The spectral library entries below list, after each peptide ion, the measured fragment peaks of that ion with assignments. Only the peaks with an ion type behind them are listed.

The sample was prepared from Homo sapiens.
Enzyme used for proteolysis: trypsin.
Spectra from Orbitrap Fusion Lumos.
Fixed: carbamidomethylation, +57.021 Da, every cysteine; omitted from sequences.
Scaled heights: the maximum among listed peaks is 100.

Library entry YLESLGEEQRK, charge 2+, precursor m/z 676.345
BEGIN PEAKS
1188.622; 7% = y10
1075.536; 89% = y9
1057.525; 10% = y9-H2O
946.494; 67% = y8
929.462; 9% = y8-NH3
928.479; 3% = y8-H2O
859.462; 28% = y7
746.379; 88% = y6
729.355; 4% = y6-NH3
728.374; 3% = y6-H2O
689.357; 10% = y5
667.337; 6% = parent-H2O++
594.816; 17% = y10++
560.315; 14% = y4
538.273; 22% = y9++
529.269; 13% = y9-H2O++
493.229; 9% = b4
475.218; 11% = b4-H2O
473.751; 11% = y8++
431.273; 14% = y3
430.235; 4% = y7++
406.198; 15% = b3
373.690; 3% = y6++
330.166; 5% = int LES
312.154; 8% = int LES-H2O
303.213; 4% = y2
277.154; 52% = b2
249.159; 100% = a2
243.135; 5% = int LE
217.081; 3% = int ES
215.138; 3% = int LE-CO
136.075; 44% = imm(Y)
END PEAKS
Confidence: 0.99

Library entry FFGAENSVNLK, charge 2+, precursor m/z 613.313
BEGIN PEAKS
1078.552; 10% = y10
931.482; 92% = y9
914.458; 8% = y9-NH3
874.461; 11% = y8
803.424; 19% = y7
674.382; 16% = y6
560.339; 7% = y5
539.779; 3% = y10++
473.308; 5% = y4
374.239; 14% = y3
357.214; 3% = y3-NH3
352.165; 15% = b3
295.144; 14% = b2
276.134; 3% = int FGA
267.149; 73% = a2
260.196; 4% = y2
205.096; 5% = int FG
147.112; 7% = y1
130.086; 3% = y1-NH3
129.102; 9% = y1-H2O
120.080; 100% = imm(F)
END PEAKS
Confidence: 0.99

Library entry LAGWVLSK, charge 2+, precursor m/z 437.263
BEGIN PEAKS
760.433; 86% = y7
689.397; 90% = y6
446.295; 28% = y4
414.214; 17% = int AGWV
347.229; 52% = y3
343.176; 49% = int GWV
315.145; 17% = int AGW
244.107; 33% = int GW
234.144; 36% = y2
185.128; 37% = b2
159.091; 17% = imm(W)
157.133; 100% = a2
147.112; 24% = y1
130.085; 13% = y1-NH3
129.102; 23% = y1-H2O
END PEAKS
Confidence: 0.99

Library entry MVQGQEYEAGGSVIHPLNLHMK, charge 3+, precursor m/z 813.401
BEGIN PEAKS
1473.791; 16% = y14
1402.761; 24% = y13
1102.622; 20% = y9
1040.512; 14% = y19++
989.531; 41% = y8
883.455; 17% = y16++
852.476; 100% = y7
801.920; 14% = y15++
737.905; 18% = y14++ isotope
737.404; 17% = y14++
575.331; 13% = int PLNLH
415.212; 21% = y3
359.173; 17% = b3
278.152; 14% = y2
258.109; 18% = int QE
240.097; 11% = int QE-H2O
231.116; 16% = b2
228.134; 10% = int VQ
203.120; 97% = a2
186.086; 16% = int QG
END PEAKS
Confidence: 0.99